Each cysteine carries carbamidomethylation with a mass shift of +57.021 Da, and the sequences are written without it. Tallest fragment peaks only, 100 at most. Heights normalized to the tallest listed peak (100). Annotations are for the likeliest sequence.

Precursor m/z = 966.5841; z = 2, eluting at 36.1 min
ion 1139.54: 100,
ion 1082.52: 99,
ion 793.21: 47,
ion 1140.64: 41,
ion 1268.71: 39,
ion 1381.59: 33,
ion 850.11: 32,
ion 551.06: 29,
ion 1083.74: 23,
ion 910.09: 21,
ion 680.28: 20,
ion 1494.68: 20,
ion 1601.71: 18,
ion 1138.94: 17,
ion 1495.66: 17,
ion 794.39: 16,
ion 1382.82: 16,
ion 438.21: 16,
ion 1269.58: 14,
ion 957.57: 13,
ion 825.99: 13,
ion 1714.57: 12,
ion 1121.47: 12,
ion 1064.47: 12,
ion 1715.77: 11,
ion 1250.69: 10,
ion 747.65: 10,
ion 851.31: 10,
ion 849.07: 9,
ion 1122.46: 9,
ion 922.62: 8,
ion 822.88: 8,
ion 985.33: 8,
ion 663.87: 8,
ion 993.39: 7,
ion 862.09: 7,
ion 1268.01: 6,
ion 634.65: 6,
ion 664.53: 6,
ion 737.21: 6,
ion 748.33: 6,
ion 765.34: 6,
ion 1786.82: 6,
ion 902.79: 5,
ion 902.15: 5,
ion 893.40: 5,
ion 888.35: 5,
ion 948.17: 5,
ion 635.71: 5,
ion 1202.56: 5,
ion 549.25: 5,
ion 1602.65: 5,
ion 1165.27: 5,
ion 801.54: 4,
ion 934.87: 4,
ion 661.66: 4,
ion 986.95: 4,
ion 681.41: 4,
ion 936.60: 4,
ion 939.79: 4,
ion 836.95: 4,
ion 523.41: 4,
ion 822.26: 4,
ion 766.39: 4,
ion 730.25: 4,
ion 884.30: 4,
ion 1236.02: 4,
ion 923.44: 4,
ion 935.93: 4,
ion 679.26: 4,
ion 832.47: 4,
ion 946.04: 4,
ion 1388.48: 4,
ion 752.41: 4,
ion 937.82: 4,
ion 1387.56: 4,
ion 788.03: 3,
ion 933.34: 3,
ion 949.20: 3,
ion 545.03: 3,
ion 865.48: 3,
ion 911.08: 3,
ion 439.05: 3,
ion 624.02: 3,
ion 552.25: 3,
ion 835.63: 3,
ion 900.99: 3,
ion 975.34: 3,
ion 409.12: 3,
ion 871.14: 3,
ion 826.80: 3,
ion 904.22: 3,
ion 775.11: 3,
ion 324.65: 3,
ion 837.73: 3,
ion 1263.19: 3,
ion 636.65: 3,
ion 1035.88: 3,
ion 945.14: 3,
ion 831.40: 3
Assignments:
- b5, 438.21
- b5+i, 439.05
- y5, 545.03
- b6, 551.06
- b6+i, 552.25
- y7, 730.25
- y15^2, 747.65
- a8, 765.34
- b8, 793.21
- b8+i, 794.39
- a9, 822.26
- y17^2, 825.99
- y8, 831.40
- b9, 850.11
- b9+i, 851.31
- y9, 888.35
- y19^2, 910.09
- prec-H2O^2, 957.57
- y10, 985.33
- y11-H2O, 1064.47
- y11, 1082.52
- y12-H2O, 1121.47
- y12-H2O+i, 1122.46
- y12, 1139.54
- y12+i, 1140.64
- b13, 1202.56
- y13, 1268.71
- y13+i, 1269.58
- y14, 1381.59
- b15, 1387.56
- b15+i, 1388.48
- y15, 1494.68
- y15+i, 1495.66
- b17, 1601.71
- b17+i, 1602.65
- b18, 1714.57
Sequence: IPAGVLLEGPPGTGKTLLAK
Confidence in the match: 0.99
Mods: none | Theoretical neutral mass: 1931.1455 Da | Precursor mass error: +4.2 ppm | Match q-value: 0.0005 | Source protein: ATP-dependent zinc metalloprotease FtsH (ftsH, A0A2T5IPB1) | Protein positions: 223-242 | Order not shown by the fragments: P2-A3, G4-V5, G14-K15, T16-L17, A19-K20

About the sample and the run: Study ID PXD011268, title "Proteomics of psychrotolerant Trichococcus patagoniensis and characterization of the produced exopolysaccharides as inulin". Material from Trichococcus patagoniensis was analysed. The sample: strain: DSM 18806T; material: cells; treatment: growth at 30 °C; extract: French press lysate, in-gel tryptic digest; fraction: gel slice a. Digestion enzyme: trypsin. Instrument: LTQ Orbitrap, CID. Fragment tolerance: 0.5 m/z.